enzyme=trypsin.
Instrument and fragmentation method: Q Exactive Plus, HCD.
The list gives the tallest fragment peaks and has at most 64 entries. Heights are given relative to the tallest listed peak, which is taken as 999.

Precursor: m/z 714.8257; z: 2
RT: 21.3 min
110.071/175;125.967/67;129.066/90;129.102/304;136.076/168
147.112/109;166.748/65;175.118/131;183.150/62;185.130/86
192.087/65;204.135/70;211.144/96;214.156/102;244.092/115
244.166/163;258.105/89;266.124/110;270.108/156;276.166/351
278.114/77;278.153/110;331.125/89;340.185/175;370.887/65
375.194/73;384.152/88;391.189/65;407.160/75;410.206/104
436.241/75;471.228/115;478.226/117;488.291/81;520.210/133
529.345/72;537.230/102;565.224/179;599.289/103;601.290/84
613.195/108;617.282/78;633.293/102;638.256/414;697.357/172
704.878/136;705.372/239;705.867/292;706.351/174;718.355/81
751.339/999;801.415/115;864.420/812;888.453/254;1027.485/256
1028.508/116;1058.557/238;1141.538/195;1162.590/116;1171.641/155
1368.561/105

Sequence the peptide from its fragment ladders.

Neutral mass 1427.637 Da (precursor m/z 714.8257, 2+).

y ladder, read from the C-terminal end, beginning with water plus a proton (19.018):
y1 175.118: +156.100 = R
y2 276.166: +101.048 = T
y3 391.189: +115.023 = D
y4 478.226: +87.037 = S
y5 638.256: +160.030 = C(+57.02)
y6 751.339: +113.083 = L/I
y7 864.420: +113.081 = L/I
y8 1027.485: +163.065 = Y
y9 1141.538: +114.053 = N
Gap between the last y ion and the whole peptide (MH+): 287.11 = an unread stretch

Combined: <gap 287.11>NYLLC(+57.02)SDTR. These steps give only the mass of each gap. L = Leu or Ile.

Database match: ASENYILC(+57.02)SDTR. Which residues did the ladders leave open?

The gap of 287.11 is ASE, calculated 287.112.
Peptide mass: 1427.635 Da (calculated).

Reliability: near certain
Peak assignments: y1 (175.12) | y2 (276.17) | y3 (391.19) | y4 (478.23) | y5 (638.26) | y6 (751.34) | y7 (864.42) | y8 (1027.49) | y9 (1141.54) | b5 (565.22) | b3-H2O (270.11) | b4-H2O (384.15) | a5 (537.23) | internal EN (244.09) | internal NY (278.11) | internal SEN (331.13) | imm Y (136.08)